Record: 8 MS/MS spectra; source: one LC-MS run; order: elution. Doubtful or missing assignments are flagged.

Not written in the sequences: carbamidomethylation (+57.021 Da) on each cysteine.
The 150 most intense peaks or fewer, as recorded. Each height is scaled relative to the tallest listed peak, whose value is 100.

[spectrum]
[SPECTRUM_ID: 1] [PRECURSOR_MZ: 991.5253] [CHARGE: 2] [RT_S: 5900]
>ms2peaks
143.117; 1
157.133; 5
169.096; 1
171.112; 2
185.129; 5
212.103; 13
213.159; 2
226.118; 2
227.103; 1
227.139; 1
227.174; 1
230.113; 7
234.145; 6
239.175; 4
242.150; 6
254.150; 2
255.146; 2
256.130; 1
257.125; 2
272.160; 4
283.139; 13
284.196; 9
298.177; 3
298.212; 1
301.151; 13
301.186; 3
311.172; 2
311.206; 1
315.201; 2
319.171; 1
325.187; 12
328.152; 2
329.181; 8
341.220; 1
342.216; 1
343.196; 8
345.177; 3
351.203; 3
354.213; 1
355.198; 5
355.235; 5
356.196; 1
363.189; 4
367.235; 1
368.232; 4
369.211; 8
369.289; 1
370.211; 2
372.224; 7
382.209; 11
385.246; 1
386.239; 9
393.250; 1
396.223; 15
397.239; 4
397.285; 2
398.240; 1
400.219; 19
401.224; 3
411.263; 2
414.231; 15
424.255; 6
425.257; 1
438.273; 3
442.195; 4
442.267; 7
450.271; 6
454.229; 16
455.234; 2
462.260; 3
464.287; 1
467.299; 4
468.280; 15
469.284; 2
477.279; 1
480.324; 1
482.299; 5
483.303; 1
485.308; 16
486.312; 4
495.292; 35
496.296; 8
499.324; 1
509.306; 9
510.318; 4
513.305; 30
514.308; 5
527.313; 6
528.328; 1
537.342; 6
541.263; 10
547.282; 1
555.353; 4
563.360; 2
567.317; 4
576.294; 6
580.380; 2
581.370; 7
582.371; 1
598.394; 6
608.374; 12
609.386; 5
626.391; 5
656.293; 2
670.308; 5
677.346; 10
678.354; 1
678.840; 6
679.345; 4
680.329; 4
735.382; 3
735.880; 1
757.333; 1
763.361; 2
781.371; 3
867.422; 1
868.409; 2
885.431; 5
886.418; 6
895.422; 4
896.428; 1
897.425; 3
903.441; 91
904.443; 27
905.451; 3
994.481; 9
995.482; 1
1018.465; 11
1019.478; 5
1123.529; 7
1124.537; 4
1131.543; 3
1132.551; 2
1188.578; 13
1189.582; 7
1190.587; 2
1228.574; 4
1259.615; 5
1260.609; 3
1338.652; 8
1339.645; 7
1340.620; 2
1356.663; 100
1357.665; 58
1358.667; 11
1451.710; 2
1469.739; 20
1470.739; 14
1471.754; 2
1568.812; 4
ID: LAGTAVLPAGLDPETNVESK (confidence 0.99)
Mods: none
Formula: C86H144N22O31
Error: -0.4 ppm
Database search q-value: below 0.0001
Observed mass: 1981.036 Da
Order taken from the database: L1-A2, P13-E14, S19-K20
Peak labels: 234.145 y2 +SK, 363.189 y3 +E, 462.260 y4 +V, 576.294 y5 +N, 677.346 y6 +T, 903.441 y8 +PE, 1018.465 y9 +D, 1131.543 y10 +L, 1188.578 y11 +G, 1259.615 y12 +A, 1356.663 y13 +P, 678.840 y13^2, 1469.739 y14 +L, 735.382 y14^2, 1568.812 y15 +V, 185.129 b2 +LA, 242.150 b3 +G, 343.196 b4 +T, 414.231 b5 +A, 513.305 b6 +V, 626.391 b7 +L, 345.177 y3-H2O, 885.431 y8-H2O, 886.418 y8-NH3, 1338.652 y13-H2O, 670.308 y13-NH3^2, 1451.710 y14-H2O, 325.187 b4-H2O, 396.223 b5-H2O, 495.292 b6-H2O, 608.374 b7-H2O, 157.133 a2, 315.201 a4, 386.239 a5, 485.308 a6, 598.394 a7, 143.117 internal-AV-CO, 169.096 internal-PA, 171.112 internal-AV, 212.103 internal-AGT-H2O, 213.159 internal-VL, 226.118 internal-PAG, 227.103 internal-PE, 230.113 internal-AGT, 254.150 internal-TAV-H2O, 272.160 internal-TAV, 284.196 internal-AVL, 301.151 internal-AGTA, 328.152 internal-PET, 329.181 internal-GTAV, 385.246 internal-TAVL, 442.195 internal-PETN, 454.229 internal-PAGLD, 541.263 internal-PETNV, 455.234 internal-PAGLD+i, 486.312 a6+i, 496.296 b6-H2O+i, 514.308 b6+i, 678.354 y6+i, 679.345 y13^2+i, 735.880 y14^2+i, 904.443 y8+i, 905.451 y8+2i, 1132.551 y10+i, 1189.582 y11+i, 1190.587 y11+2i, 1260.609 y12+i, 1339.645 y13-H2O+i, 1357.665 y13+i, 1358.667 y13+2i, 1470.739 y14+i, 1471.754 y14+2i

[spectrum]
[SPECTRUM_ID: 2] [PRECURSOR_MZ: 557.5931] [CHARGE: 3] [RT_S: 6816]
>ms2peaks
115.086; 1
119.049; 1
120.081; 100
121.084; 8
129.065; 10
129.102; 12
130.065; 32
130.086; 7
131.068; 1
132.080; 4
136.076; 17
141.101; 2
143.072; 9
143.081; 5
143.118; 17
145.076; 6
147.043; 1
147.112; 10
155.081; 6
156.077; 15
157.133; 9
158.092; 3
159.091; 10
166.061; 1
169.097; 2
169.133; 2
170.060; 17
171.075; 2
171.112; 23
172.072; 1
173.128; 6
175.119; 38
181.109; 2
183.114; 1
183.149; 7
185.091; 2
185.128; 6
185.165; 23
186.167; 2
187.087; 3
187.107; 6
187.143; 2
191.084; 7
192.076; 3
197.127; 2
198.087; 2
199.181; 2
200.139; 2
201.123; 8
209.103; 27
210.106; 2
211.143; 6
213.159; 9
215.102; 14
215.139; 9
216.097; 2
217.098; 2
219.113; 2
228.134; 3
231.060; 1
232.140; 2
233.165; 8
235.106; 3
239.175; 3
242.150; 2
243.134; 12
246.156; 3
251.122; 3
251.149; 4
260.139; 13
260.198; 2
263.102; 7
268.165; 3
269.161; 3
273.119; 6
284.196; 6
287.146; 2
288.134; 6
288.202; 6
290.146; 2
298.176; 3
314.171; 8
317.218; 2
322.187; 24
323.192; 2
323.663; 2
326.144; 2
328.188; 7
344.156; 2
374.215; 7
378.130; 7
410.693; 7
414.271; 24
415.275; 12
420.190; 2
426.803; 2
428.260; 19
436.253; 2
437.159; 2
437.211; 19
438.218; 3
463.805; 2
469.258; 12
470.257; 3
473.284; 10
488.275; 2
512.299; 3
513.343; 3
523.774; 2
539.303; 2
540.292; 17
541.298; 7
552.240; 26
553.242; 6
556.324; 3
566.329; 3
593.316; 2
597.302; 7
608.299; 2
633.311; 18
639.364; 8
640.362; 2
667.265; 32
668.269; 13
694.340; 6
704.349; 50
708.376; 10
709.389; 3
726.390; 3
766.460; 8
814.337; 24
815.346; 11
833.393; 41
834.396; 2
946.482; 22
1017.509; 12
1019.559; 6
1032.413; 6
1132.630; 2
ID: AHIFAVSMFDDFDR (confidence 0.99)
Mods: none
Formula: C76H107N19O22S
Error: +1.0 ppm
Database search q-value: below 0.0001
Observed mass: 1669.757 Da
Order taken from the database: A1-H2
Peak labels: 175.119 y1 +R, 290.146 y2 +D, 437.211 y3 +F, 219.113 y3^2, 552.240 y4 +D, 667.265 y5 +D, 814.337 y6 +F, 1032.413 y8 +SM, 209.103 b2 +AH, 322.187 b3 +I, 469.258 b4 +F, 540.292 b5 +A, 639.364 b6 +V, 726.390 b7 +S, 158.092 y1-NH3, 273.119 y2-NH3, 420.190 y3-NH3, 708.376 b7-H2O, 181.109 a2, 512.299 a5, 378.130 internal-FDD, 120.081 imm(F), 121.084 imm(F)+i, 210.106 b2+i, 323.192 b3+i, 438.218 y3+i, 470.257 b4+i, 541.298 b5+i, 553.242 y4+i, 640.362 b6+i, 668.269 y5+i, 815.346 y6+i

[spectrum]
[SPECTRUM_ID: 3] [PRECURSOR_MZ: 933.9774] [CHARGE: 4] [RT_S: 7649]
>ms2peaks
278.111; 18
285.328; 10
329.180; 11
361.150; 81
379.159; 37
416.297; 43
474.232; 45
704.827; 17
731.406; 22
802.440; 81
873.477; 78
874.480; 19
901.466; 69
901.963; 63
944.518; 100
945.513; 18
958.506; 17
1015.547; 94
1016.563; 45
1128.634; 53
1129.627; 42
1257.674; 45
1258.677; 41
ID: GGYTISDNSSGNKPDVILIGTGSELEIAAAAAEDLRK (confidence 0.90)
Mods: none
Formula: C159H262N44O59
Error: -1.3 ppm
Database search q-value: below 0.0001
Observed mass: 3731.880 Da
Order taken from the database: G1-Y3, I5-I19, G20-L25, A32-D34, L35-K37
Peak labels: 416.297 y3 +LRK, 731.406 y6 +AED, 802.440 y7 +A, 873.477 y8 +A, 944.518 y9 +A, 1015.547 y10 +A, 1128.634 y11 +I, 1257.674 y12 +E, 901.466 y18^2, 278.111 b3 +GGY, 379.159 b4 +T, 361.150 b4-H2O, 474.232 b5-H2O, 329.180 internal-IGTG, 874.480 y8+i, 901.963 y18^2+i, 945.513 y9+i, 1258.677 y12+i

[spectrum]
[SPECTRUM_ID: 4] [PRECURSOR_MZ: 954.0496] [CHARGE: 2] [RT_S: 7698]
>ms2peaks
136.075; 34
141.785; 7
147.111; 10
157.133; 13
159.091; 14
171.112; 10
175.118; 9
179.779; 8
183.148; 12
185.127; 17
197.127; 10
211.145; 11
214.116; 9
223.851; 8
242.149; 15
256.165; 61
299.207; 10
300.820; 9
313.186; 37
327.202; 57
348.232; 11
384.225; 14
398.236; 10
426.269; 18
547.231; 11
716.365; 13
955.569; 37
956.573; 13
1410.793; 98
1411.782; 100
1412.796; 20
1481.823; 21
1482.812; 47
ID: AIAAVAPTWAGPLPIVFGR (confidence 0.90)
Mods: none
Formula: C92H143N23O21
Error: +0.9 ppm
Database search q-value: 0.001
Observed mass: 1906.085 Da
Order taken from the database: A1-I2, P7-G18
Peak labels: 175.118 y1 +R, 1410.793 y13, 1481.823 y14 +A, 185.127 b2 +AI, 256.165 b3 +A, 327.202 b4 +A, 426.269 b5 +V, 1411.782 b15-H2O, 157.133 a2, 299.207 a4, 171.112 internal-AV, 183.148 internal-PL-CO, 211.145 internal-PL, 242.149 internal-AAV, 313.186 internal-AAVA, 159.091 imm(W), 1412.796 b15-H2O+i

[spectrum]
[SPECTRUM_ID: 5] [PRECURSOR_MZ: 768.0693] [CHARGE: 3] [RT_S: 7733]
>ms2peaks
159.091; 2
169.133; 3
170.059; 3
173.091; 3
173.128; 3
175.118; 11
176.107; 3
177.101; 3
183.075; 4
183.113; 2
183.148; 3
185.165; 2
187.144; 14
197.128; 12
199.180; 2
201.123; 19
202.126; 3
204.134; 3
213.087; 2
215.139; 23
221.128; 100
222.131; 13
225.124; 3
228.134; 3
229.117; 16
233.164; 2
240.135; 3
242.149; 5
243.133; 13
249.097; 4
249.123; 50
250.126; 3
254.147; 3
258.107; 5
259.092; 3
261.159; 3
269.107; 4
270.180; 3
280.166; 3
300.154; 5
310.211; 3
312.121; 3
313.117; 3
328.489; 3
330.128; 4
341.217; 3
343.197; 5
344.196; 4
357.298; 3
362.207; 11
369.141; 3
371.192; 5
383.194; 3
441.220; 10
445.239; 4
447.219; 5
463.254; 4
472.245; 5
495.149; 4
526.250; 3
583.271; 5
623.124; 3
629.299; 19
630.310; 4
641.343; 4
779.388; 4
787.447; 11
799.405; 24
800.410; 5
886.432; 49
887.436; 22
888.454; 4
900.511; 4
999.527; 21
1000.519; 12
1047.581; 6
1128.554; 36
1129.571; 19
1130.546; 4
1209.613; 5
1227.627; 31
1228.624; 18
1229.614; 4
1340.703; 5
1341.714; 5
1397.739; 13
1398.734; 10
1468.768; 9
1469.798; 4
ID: TFLTLEEAGLVEISGLSTHER (confidence 0.99)
Mods: none
Formula: C101H164N26O35
Error: +0.4 ppm
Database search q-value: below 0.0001
Observed mass: 2301.186 Da
Order taken from the database: T1-F2, L5-E7, G15-L16, S17-T18, H19-E20
Peak labels: 175.118 y1 +R, 441.220 y3 +HE, 629.299 y5 +ST, 799.405 y7 +GL, 886.432 y8 +S, 999.527 y9 +I, 1128.554 y10 +E, 1227.627 y11 +V, 1340.703 y12 +L, 1397.739 y13 +G, 1468.768 y14 +A, 249.123 b2 +TF, 362.207 b3 +L, 463.254 b4 +T, 1209.613 y11-H2O, 344.196 b3-H2O, 445.239 b4-H2O, 221.128 a2, 173.128 internal-IS-CO, 183.113 internal-IS-H2O, 187.144 internal-LT-CO, 197.128 internal-LT-H2O, 201.123 internal-IS, 215.139 internal-LT, 225.124 internal-LE-H2O, 229.117 internal-VE, 233.164 internal-FL-CO, 242.149 internal-AGL, 243.133 internal-LE, 258.107 internal-EAG, 259.092 internal-EE, 261.159 internal-FL, 270.180 internal-GLV, 330.128 internal-EEA, 341.217 internal-AGLV, 371.192 internal-EAGL, 202.126 internal-IS+i, 222.131 a2+i, 250.126 b2+i, 800.410 y7+i, 887.436 y8+i, 1228.624 y11+i, 1341.714 y12+i, 1398.734 y13+i

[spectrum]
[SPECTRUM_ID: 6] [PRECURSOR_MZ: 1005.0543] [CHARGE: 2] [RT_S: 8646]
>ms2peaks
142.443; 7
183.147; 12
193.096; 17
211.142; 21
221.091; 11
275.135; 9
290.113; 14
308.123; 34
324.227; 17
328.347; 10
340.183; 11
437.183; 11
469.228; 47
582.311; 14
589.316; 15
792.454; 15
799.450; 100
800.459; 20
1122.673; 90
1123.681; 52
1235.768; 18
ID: GYSFVGYLPLIPIEEIAK (confidence 0.90)
Mods: none
Formula: C98H149N19O26
Error: +1.0 ppm
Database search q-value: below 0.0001
Observed mass: 2008.094 Da
Order taken from the database: G1-Y2, F4-L8, P9-I11, P12-I13, E14-K18
Peak labels: 589.316 y5, 799.450 y7 +PI, 1122.673 y10 +PLI, 221.091 b2 +GY, 308.123 b3 +S, 290.113 b3-H2O, 437.183 b4-H2O, 193.096 a2, 183.147 internal-LP-CO, 211.142 internal-LP, 324.227 internal-LPL, 340.183 internal-PIE, 469.228 internal-PIEE, 582.311 internal-PIEEI, 800.459 y7+i, 1123.681 y10+i

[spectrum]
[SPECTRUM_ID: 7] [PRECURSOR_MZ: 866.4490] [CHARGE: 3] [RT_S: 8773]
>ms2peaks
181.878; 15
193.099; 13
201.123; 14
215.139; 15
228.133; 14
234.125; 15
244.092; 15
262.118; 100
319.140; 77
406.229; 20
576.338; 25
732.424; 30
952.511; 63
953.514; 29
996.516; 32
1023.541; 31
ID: NFGFPIGPFQLQDLAGYGVAVATSK (confidence 0.90)
Mods: none
Formula: C122H181N29O34
Error: -2.8 ppm
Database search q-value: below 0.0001
Observed mass: 2596.325 Da
Order taken from the database: N1-F2, F4-L14, G16-Y17, G18-V19, A20-V21, A22-K25
Peak labels: 406.229 y4, 576.338 y6 +AV, 732.424 y8 +GV, 952.511 y10 +GY, 1023.541 y11 +A, 262.118 b2 +NF, 319.140 b3 +G, 234.125 a2, 228.133 internal-GVA, 244.092 internal-QD, 953.514 y10+i

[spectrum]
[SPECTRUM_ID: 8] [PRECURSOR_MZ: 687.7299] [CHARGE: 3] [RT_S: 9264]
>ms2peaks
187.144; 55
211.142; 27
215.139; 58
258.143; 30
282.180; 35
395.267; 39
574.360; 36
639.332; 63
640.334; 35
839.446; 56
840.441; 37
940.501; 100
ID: ITSVAIPLALAATSIYMIGR (confidence 0.60); alternatively anything else (confidence 0.40)
Observed mass: 2060.168 Da
Peak labels: 639.332 y5, 839.446 y7 +SI, 940.501 y8 +T, 215.139 b2 +IT, 187.144 a2, 211.142 internal-IP, 258.143 internal-SVA, 282.180 internal-AIP, 395.267 internal-AIPL, 640.334 y5+i

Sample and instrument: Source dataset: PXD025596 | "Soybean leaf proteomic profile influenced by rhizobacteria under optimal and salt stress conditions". Origin (species): Glycine max. The peptides come from proteins digested with trypsin. Acquired on Q Exactive HF.